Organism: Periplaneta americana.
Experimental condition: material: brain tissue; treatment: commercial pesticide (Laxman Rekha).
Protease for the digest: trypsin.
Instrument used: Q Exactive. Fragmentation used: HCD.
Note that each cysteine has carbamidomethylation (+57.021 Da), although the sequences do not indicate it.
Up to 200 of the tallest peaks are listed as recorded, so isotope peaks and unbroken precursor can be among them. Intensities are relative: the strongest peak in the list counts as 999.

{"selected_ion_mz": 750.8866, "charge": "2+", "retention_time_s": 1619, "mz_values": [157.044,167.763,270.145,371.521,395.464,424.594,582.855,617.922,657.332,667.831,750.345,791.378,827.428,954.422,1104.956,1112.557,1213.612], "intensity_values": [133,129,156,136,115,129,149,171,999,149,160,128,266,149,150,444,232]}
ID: TSVTGDLGIPEQQR
How sure: 90%
Mods: none; Calculated monoisotopic mass: 1499.7580 Da; Explained intensity: 55%; Bond coverage: 4 of 13; Precursor neutral mass: 1499.759 Da; Residues the ladder does not order: T1-V3, G5-L7, G8-I9, P10-R14
Fragment assignments: 657.33 = y5 | 1112.56 = y10 | 827.43 = y7 | 1213.61 = y11 | 270.15 = b3-H2O